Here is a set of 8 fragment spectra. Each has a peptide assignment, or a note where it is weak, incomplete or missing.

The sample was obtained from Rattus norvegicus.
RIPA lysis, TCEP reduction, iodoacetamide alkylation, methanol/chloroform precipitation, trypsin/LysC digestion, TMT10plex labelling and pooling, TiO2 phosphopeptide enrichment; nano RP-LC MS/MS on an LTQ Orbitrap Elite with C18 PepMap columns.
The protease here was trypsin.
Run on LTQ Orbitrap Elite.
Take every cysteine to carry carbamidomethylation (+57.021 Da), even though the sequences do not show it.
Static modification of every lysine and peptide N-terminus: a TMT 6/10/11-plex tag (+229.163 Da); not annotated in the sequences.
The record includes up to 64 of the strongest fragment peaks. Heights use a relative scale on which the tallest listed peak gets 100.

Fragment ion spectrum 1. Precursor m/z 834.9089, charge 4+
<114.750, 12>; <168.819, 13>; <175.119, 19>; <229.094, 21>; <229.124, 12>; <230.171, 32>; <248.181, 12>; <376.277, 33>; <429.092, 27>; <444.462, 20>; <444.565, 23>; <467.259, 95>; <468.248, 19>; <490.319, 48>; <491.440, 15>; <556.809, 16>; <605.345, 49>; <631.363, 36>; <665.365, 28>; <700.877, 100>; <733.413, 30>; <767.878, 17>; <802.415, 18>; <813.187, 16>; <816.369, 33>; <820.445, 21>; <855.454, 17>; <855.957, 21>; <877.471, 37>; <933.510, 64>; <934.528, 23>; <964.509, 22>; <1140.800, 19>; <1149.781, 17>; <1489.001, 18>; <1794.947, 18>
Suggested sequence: HTRPPDPPTTAPPDSSSSSNNSGSQDNK (prob. 0.90)
Cleavages seen: 10 of 27
Explained peaks:
229.094: NN internal
230.171: whole tag
376.277: y(1)+
467.259: b(6)++
468.248: PPTTA internal
490.319: y(2)+
605.345: y(3)+
665.365: b(10)++
700.877: b(11)++
733.413: y(4)+
802.415: y(5)-H2O+
820.445: y(5)+
855.454: b(14)++
855.957: b(14)++ 13C
877.471: y(6)+
933.510: b(6)+

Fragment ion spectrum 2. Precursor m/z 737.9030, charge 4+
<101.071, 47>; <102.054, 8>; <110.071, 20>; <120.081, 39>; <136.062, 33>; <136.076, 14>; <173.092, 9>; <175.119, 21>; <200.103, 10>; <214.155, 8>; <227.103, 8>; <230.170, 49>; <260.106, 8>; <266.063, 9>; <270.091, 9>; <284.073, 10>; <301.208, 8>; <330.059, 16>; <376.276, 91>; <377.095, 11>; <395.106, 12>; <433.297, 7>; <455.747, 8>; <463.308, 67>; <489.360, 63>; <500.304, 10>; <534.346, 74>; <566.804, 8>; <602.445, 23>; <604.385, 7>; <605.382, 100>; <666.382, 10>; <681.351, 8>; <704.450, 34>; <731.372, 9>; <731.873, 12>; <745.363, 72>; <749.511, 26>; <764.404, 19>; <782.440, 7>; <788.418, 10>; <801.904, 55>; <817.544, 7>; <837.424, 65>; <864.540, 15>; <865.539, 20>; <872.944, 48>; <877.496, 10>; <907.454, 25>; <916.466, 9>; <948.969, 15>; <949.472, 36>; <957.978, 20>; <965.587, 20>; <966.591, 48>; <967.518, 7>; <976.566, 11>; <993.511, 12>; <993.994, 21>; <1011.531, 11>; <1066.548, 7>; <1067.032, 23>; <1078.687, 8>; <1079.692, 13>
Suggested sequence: YEELIVCSHEIAASTAQLVAASK (prob. 0.99)
Cleavages seen: 14 of 22
Explained peaks:
101.071: imm. Q
102.054: imm. E
110.071: imm. H
136.076: imm. Y
173.092: TA internal
200.103: AQ internal
230.170: whole tag
260.106: VC internal
376.276: y(1)+
463.308: y(2)+
500.304: y(8)-NH3++
534.346: y(3)+
605.382: y(4)+
704.450: y(5)+
745.363: b(10)++
764.404: b(4)+
801.904: b(11)++
817.544: y(6)+
837.424: b(12)++
872.944: b(13)++
877.496: b(5)+
907.454: b(14)-H2O++
916.466: b(14)++
957.978: b(15)-H2O++
976.566: b(6)+

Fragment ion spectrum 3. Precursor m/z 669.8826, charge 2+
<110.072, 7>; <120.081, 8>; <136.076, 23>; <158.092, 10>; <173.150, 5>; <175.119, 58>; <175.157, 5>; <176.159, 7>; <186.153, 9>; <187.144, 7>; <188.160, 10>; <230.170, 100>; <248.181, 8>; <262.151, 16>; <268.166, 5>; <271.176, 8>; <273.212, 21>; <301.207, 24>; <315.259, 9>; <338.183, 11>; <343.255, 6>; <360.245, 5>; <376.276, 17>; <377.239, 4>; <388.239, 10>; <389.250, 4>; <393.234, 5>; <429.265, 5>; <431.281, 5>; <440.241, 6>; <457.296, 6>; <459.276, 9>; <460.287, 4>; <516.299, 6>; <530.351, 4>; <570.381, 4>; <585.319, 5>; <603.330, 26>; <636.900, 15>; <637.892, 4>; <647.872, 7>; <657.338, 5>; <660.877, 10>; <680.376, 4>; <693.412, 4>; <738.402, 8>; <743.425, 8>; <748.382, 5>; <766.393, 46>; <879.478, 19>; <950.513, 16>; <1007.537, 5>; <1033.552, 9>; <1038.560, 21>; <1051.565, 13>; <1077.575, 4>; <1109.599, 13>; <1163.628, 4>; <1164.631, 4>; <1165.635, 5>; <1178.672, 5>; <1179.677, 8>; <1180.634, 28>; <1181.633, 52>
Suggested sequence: ASAGSYIATIR (prob. 0.99)
Cleavages seen: 10 of 10
Explained peaks:
136.076: imm. Y
158.092: y(1)-NH3+
175.119: y(1)+
230.170: whole tag
271.176: y(2)-NH3+
273.212: a(1)+
301.207: b(1)+
360.245: a(2)+
388.239: b(2)+
389.250: y(3)+
431.281: a(3)+
459.276: b(3)+
460.287: y(4)+
516.299: b(4)+
585.319: b(5)-H2O+
603.330: b(5)+
660.877: precursor-H2O++
738.402: a(6)+
748.382: b(6)-H2O+
766.393: b(6)+
879.478: b(7)+
950.513: b(8)+
1033.552: b(9)-H2O+
1038.560: y(10)+
1051.565: b(9)+

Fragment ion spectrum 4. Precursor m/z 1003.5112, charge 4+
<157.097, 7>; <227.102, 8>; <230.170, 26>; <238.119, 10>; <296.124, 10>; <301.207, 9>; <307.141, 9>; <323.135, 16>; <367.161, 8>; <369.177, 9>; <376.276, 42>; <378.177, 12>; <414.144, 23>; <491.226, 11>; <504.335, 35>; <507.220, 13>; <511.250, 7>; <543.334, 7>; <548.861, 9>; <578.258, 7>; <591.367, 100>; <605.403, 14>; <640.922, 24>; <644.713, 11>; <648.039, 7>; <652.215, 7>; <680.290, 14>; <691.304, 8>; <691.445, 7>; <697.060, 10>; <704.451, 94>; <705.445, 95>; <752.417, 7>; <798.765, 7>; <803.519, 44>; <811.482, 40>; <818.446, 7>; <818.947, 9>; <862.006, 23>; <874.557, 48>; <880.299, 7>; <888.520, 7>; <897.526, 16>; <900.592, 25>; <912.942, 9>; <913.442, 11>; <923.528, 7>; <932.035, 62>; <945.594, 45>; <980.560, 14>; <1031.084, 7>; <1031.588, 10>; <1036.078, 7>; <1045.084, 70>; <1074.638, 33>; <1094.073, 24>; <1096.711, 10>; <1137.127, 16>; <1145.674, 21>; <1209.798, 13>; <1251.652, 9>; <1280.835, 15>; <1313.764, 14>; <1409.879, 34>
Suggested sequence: ALEKPVLAEPDTAS[Phospho]PEPSCS[Phospho]PAAEAAVLSQK (prob. 0.95)
Cleavages seen: 21 of 30
Explained peaks:
227.102: EP internal
230.170: whole tag
301.207: b(1)+
369.177: PAAE internal
376.276: y(1)+
504.335: y(2)+
511.250: PAAEAA internal
543.334: b(3)+
548.861: b(6)++
591.367: y(3)+
605.403: b(7)++
640.922: b(8)++
704.451: y(4)+
705.445: b(9)++
803.519: y(5)+
811.482: b(11)++
862.006: b(12)++
874.557: y(6)+
888.520: b(13)-H2O++
897.526: b(13)++
900.592: b(4)+
912.942: y(15)++
913.442: y(15)++ 13C
932.035: b(14)-H3PO4++
945.594: y(7)+
980.560: b(15)-H3PO4++
1045.084: b(16)-H3PO4++
1074.638: y(8)+
1094.073: b(16)++
1096.711: b(6)+
1137.127: b(18)-H3PO4++
1145.674: y(9)+
1209.798: b(7)+
1280.835: b(8)+
1313.764: y(11)+
1409.879: b(9)+

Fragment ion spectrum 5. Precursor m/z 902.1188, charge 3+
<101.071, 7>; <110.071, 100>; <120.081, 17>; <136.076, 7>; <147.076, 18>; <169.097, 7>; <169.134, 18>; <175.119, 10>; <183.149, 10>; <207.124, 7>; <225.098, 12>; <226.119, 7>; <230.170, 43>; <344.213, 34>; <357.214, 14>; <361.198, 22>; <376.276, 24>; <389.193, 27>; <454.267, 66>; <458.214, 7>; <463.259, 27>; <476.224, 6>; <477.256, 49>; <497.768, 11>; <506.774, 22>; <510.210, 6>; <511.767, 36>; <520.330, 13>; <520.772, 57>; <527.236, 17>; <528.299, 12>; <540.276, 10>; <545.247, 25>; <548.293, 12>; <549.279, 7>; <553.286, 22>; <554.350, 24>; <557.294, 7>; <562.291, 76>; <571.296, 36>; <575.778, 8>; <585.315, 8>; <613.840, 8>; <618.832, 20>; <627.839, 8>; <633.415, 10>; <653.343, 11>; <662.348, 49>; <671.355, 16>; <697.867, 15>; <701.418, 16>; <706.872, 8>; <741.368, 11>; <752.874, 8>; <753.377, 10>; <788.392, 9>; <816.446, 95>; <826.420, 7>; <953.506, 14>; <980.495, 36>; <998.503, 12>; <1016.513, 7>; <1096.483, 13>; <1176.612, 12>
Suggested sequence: NPLFDHSTLSAPVPGPHSS[Phospho]PPLQ (prob. 0.80) or NPLFDHSTLSAPVPGPHS[Phospho]SPPLQ (prob. 0.20)
Explained peaks, assuming the first:
101.071: imm. Q
110.071: imm. H
120.081: imm. F
147.076: y(1)+
169.097: AP internal
225.098: HS internal
230.170: whole tag
344.213: b(1)+
357.214: y(3)+
389.193: PGPH internal
454.267: y(4)+
476.224: PGPHS internal
477.256: b(6)++
511.767: b(7)-H2O++
520.772: b(7)++
554.350: b(3)+
562.291: b(8)-H2O++
571.296: b(8)++
585.315: PVPGPH internal
618.832: b(9)-H2O++
627.839: b(9)++
662.348: b(10)-H2O++
671.355: b(10)++
697.867: b(11)-H2O++
701.418: b(4)+
706.872: b(11)++
816.446: b(5)+
953.506: b(6)+
998.503: y(10)-H3PO4+
1096.483: y(10)+

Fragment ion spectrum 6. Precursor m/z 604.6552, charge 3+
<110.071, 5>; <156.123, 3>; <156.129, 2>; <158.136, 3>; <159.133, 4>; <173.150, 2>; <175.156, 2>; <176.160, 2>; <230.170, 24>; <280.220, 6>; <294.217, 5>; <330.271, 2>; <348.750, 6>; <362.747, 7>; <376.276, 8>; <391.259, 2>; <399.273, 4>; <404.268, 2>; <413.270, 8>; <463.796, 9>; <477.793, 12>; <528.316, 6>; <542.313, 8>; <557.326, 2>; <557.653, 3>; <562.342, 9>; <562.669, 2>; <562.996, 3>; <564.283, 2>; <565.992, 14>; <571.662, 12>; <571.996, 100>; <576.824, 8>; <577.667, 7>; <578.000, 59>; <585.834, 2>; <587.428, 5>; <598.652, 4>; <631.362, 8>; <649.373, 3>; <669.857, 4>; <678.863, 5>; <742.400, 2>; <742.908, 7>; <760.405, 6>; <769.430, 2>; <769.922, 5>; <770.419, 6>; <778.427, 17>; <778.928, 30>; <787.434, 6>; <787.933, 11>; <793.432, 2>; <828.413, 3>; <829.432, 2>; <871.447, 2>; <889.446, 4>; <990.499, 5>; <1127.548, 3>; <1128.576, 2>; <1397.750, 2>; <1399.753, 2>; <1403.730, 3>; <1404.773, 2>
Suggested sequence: KHTEES[Phospho]GEK (prob. 0.99)
Cleavages seen: 7 of 8
Explained peaks:
110.071: imm. H
230.170: whole tag
294.217: b(1)++
362.747: b(2)++
376.276: y(1)+
404.268: b(3)-H2O++
413.270: b(3)++
477.793: b(4)++
542.313: b(5)++
562.342: y(3)+
564.283: y(8)-H3PO4++
571.996: precursor-H3PO4+++
576.824: b(6)-H3PO4++
587.428: b(1)+
598.652: precursor-H2O+++
631.362: y(4)-H3PO4+
669.857: b(8)-H3PO4++
760.405: y(5)-H3PO4+
889.446: y(6)-H3PO4+
990.499: y(7)-H3PO4+
1127.548: y(8)-H3PO4+

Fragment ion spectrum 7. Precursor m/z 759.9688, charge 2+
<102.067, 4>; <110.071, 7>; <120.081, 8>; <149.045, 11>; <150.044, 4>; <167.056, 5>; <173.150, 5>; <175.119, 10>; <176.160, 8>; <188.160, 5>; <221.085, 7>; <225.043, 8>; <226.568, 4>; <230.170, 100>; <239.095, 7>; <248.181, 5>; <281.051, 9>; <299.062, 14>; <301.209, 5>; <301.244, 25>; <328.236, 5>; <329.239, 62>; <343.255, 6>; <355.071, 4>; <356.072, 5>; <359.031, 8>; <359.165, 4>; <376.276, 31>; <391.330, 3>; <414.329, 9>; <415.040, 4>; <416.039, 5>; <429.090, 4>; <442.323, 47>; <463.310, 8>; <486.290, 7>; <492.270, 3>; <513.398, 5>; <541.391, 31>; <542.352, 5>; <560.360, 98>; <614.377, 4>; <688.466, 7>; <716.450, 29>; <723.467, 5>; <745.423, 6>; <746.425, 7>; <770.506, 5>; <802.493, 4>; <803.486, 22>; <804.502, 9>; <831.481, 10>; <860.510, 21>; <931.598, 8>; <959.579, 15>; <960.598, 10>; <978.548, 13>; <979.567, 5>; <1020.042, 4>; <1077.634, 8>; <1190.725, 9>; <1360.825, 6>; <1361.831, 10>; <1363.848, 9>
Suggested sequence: VIVFDGVPSK (prob. 0.99)
Cleavages seen: 9 of 9
Explained peaks:
120.081: imm. F
230.170: whole tag
301.244: a(1)+
329.239: b(1)+
376.276: y(1)+
414.329: a(2)+
442.323: b(2)+
463.310: y(2)+
513.398: a(3)+
541.391: b(3)+
542.352: y(3)-H2O+
560.360: y(3)+
688.466: b(4)+
716.450: y(5)+
803.486: b(5)+
831.481: y(6)+
860.510: b(6)+
959.579: b(7)+
978.548: y(7)+

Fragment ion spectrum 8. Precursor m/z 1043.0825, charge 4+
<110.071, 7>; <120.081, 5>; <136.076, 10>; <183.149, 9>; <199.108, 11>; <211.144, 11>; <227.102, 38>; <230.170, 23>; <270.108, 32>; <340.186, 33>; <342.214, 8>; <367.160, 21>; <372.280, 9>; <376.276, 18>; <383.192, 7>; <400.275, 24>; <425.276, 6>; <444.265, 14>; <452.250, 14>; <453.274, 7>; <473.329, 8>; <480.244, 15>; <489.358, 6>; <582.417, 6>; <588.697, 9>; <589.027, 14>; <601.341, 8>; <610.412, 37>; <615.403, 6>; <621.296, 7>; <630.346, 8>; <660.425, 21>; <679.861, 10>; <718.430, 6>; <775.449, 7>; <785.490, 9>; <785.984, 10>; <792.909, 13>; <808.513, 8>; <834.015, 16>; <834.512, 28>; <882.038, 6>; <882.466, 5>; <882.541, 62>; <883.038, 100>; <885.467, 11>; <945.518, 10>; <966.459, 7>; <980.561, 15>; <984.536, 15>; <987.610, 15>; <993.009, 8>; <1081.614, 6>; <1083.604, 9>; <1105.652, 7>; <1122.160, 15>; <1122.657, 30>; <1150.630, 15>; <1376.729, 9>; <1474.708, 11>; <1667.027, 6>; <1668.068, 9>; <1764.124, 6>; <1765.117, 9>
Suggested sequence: GIPLPTGDTS[Phospho]PEPELLPGDPLPPPKEVINGNIK (prob. 0.90)
Cleavages seen: 14 of 32
Explained peaks:
230.170: whole tag
270.108: PGD internal
340.186: PEL internal
367.160: PGDP internal
372.280: a(2)+
376.276: y(1)+
383.192: LPGD internal
400.275: b(2)+
453.274: PELL internal
480.244: PGDPL internal
489.358: y(2)+
582.417: a(4)+
588.697: y(12)+++
589.027: y(12)+++ 13C
610.412: b(4)+
660.425: y(4)+
785.490: y(10)++
808.513: b(6)+
834.015: y(11)++
834.512: y(11)++ 13C
882.541: y(12)++
883.038: y(12)++ 13C
980.561: b(8)+
987.610: y(14)++
1081.614: b(9)+
1122.160: y(17)++
1122.657: y(17)++ 13C
1150.630: b(10)-H3PO4+
1376.729: b(12)-H3PO4+
1474.708: b(12)+
1667.027: y(11)+